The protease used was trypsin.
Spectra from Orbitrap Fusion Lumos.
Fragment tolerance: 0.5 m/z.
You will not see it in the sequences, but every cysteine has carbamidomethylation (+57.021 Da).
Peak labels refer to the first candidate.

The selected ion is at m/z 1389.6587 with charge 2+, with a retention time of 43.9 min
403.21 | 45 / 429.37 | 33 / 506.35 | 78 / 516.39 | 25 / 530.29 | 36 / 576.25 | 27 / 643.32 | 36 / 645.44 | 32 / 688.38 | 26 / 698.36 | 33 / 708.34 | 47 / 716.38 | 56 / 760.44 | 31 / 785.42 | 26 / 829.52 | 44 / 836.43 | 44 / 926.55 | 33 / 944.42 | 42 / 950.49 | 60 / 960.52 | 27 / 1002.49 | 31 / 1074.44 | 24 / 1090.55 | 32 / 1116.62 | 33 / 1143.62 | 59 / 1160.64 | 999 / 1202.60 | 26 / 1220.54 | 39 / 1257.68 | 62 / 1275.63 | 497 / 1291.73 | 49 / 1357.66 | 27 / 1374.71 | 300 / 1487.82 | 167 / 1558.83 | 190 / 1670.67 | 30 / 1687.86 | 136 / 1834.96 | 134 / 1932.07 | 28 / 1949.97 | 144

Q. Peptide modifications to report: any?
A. Negative.

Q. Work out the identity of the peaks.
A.
506.35  y4
708.34  y6
836.43  y7
950.49  y8
1160.64  y10
1275.63  y11
1374.71  y12
1487.82  y13
1558.83  y14
1687.86  y15
1834.96  y16
1949.97  y17
403.21  b3
516.39  b4
645.44  b5
716.38  b6
829.52  b7
944.42  b8
1220.54  b10
1291.73  b11
1143.62  y10-17
1257.68  y11-18
1357.66  y12-17
1932.07  y17-18
698.36  b6-18
926.55  b8-18
1202.60  b10-18
688.38  a6

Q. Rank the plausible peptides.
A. WTDLEALDFEALVDPLNQSDTTER - 99%

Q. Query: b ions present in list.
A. b3, b4, b5, b6, b7, b8, b10 and b11.